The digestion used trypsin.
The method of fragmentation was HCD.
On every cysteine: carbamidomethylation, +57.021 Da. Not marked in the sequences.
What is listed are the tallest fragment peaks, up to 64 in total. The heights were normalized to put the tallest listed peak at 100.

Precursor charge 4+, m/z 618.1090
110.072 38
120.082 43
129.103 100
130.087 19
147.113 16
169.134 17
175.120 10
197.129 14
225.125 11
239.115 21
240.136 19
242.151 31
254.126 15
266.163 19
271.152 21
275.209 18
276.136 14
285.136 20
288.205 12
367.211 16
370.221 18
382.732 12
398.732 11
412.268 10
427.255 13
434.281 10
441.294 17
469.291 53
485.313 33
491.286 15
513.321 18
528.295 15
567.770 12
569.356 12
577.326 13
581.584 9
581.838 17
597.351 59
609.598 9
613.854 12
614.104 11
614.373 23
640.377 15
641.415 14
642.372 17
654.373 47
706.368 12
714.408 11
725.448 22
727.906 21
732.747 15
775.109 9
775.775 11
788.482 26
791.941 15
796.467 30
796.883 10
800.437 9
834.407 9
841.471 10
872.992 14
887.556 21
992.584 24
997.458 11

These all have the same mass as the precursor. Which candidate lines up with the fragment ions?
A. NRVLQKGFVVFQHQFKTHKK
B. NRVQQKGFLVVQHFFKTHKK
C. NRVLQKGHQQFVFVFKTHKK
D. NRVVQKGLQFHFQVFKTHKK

Answer: D
Tally of matched b and y ions: 14 for A, 10 for B, 16 for C and 20 for D.

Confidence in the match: 99%
Explained peaks: 147.11 y1+ +K; 275.21 y2+ +K; 412.27 y3+ +H; 513.32 y4+ +T; 641.42 y5+ +K; 788.48 y6+ +F; 887.56 y7+ +V; 581.84 y9++ +FQ; 872.99 y14++; 271.15 b2+ +NR; 370.22 b3+ +V; 469.29 b4+ +V; 597.35 b5+ +Q; 725.45 b6+ +K; 654.37 b11++; 727.91 b12++ +F; 791.94 b13++ +Q; 528.30 b13+++; 841.47 b14++ +V; 775.11 b19+++; 129.10 y1-H2O+; 130.09 y1-NH3+; 254.13 b2-NH3+; 382.73 b7-H2O++; 577.33 b10-NH3++; 441.29 a4+; 569.36 a5+; 613.85 p-NH3++++; 239.12 int(TH); 242.15 int(LQ); 266.16 int(HK); 276.14 int(QF); 285.14 int(FH); 367.21 int(KTH); 110.07 Imm-H; 120.08 Imm-F; 614.10 p-NH3++++ 13C